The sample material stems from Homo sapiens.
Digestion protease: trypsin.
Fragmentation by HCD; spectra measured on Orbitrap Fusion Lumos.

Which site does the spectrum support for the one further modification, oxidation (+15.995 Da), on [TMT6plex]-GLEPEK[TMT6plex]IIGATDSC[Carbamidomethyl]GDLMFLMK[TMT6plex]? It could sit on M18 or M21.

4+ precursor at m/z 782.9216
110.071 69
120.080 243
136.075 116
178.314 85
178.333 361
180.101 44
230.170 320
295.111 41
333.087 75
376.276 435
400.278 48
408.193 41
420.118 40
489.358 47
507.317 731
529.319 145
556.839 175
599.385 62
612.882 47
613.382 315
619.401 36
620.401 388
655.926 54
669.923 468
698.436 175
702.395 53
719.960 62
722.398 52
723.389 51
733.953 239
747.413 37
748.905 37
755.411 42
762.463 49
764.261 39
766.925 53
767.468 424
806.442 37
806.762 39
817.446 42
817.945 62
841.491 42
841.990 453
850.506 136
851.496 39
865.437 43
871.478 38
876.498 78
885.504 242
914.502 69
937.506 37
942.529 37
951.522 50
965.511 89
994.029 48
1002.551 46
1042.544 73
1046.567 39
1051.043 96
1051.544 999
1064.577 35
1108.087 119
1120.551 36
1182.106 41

M18 accounts for y2 at 507.317, y3 at 620.401 and y4 at 767.468, which M21 cannot do. The site is M18, that is, [TMT6plex]-GLEPEK[TMT6plex]IIGATDSC[Carbamidomethyl]GDLM[Oxidation]FLMK[TMT6plex].

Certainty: 99%
Annotation: immonium F 120.080; intact tag 230.170; internal M[Oxidation]F 295.111; internal C[Carbamidomethyl]GD 333.087; y1 376.276; b2 400.278; internal LM[Oxidation]F 408.193; internal DSC[Carbamidomethyl]G 420.118; y2 507.317; b3 529.319; b6++ 556.839; b7++ 613.382; y3 620.401; b8++ 669.923; b9++ 698.436; b10++ 733.953; b5 755.411; precursor-CH4SO++++ 766.925; y4 767.468; b12++ 841.990; y5-CH4SO 850.506; b13-H2O++ 876.498; b13++ 885.504; y5 914.502; b15++ 994.029; b16-H2O++ 1042.544; b16++ 1051.544; b17++ 1108.087